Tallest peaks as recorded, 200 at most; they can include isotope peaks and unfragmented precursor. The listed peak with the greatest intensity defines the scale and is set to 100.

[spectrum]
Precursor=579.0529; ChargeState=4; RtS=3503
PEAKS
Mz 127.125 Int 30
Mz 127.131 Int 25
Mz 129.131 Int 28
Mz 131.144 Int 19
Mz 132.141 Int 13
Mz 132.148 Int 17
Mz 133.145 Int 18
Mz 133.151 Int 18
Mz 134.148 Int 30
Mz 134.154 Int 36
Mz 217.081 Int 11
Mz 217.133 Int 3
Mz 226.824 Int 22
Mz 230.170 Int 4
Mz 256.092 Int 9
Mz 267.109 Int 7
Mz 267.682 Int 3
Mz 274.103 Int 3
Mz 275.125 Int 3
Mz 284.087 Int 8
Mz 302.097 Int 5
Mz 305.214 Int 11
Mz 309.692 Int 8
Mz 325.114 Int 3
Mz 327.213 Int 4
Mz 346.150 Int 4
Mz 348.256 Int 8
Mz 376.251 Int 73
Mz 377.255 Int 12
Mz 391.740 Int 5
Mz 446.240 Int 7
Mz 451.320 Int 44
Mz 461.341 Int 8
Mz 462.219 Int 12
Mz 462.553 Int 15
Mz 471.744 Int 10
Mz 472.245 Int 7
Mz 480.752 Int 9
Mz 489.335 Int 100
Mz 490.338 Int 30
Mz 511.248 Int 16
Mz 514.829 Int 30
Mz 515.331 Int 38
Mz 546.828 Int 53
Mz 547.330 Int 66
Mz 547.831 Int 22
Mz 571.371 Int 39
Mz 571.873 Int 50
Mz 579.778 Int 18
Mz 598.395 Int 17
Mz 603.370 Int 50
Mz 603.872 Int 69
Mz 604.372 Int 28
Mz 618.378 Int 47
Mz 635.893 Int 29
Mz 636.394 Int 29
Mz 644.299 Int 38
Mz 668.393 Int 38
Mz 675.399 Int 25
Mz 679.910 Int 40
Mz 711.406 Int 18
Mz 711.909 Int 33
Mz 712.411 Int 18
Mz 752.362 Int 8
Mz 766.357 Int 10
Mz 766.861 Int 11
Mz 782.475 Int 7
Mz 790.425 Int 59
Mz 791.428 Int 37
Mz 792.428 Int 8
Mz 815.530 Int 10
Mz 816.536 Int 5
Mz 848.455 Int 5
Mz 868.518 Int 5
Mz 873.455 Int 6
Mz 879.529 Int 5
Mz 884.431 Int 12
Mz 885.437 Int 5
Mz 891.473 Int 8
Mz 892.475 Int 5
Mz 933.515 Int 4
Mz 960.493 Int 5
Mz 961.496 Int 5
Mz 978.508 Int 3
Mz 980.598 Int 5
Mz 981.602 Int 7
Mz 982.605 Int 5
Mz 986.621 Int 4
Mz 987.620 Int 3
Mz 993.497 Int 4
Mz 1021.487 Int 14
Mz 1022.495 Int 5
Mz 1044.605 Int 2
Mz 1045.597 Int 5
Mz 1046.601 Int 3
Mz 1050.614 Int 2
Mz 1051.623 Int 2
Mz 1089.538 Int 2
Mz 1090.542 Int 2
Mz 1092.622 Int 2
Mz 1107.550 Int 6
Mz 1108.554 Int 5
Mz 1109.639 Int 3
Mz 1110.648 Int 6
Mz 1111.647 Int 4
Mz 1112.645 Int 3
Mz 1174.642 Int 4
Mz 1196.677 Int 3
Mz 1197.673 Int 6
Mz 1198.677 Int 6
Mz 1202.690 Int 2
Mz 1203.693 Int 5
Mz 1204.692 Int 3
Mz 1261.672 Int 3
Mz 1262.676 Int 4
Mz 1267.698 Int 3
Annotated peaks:
451.320  y1 +K(tmtpro)
782.475  y4 +PSF
391.740  y4^2+
884.431  b5
1021.487  b6 +H
511.248  b6^2+
644.299  b8^2+ +HE
462.219  b9^3+ +P
766.357  b10^2+ +F
668.393  y3-17
993.497  a6
305.214  cleaved tag
127.125  tag reporter
127.131  tag reporter
129.131  tag reporter
131.144  tag reporter
132.141  tag reporter
132.148  tag reporter
133.145  tag reporter
133.151  tag reporter
134.148  tag reporter
134.154  tag reporter
462.553  b9^3+ iso1
766.861  b10^2+ iso1
885.437  b5 iso1
1022.495  b6 iso1
Peptide matches:
- (tmtpro)-GEETYHHEPFPSFK(tmtpro)	high, 90%
Formula: C95[13C]14H155N21[15N]4O30 | Calculated monoisotopic mass: 2312.1723 Da | Intensity explained: 26% | Source protein: histidine kinase (ragB, Q6MHZ1) | Residues: 96-109 | Species: Bdellovibrio bacteriovorus | Observed mass: 2312.182 Da | Order taken from the database: G1-Y5, H7-E8, P11-F13
Another precursor seems to contribute: (tmtpro)-ALEGDTSEIGRPAIM(ox)K(tmtpro), 4+, precursor 578.82. Ions: b2 489.335, b3 618.378, b4 675.399, b5 790.425, y5 879.529, b6 891.473, b7 978.508, b8 1107.550

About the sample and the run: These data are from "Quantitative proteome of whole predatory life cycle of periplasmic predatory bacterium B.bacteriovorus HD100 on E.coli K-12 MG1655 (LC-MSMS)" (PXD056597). The sample under study is from Bdellovibrio bacteriovorus HD100. The sample: strain: HD100 and K-12 MG1655; material: cell pellet; genotype: wild type; medium: Ca/HEPES buffer. Enzymatic digestion was performed using trypsin. Spectrometer: Orbitrap Fusion Lumos.